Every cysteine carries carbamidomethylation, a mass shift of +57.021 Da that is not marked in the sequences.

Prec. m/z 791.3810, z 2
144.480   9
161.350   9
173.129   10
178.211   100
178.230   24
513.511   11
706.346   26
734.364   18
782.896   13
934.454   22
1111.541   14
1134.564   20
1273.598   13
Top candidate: SLSCSLEVSK[+114.0429]DSR (very likely)
Calculated monoisotopic mass: 1580.7464 Da
Error: +0.6 ppm
Bonds covered: 3 of 12
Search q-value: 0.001
From protein: E3 ubiquitin-protein ligase RNF135 (RNF135, Q8IUD6)
Taxon: Homo sapiens
Stretches of unproven order: S1-C4, S5-L6, E7-V8, S9-R13
Marked peaks:
- y5+, 706.346
- y7+, 934.454
- y9+, 1134.564
- a2+, 173.129

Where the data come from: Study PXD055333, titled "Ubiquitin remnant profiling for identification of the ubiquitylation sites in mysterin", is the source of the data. The biological material was derived from Homo sapiens. The sample: strain: HEK293T; material: cells; genotype: mysterin RZ finger mutant (H4509A) overexpression; extract: K-ε-GG ubiquitin remnant peptide enrichment. Protease: trypsin. Precursors were fragmented using HCD; instrument: Orbitrap Fusion Lumos.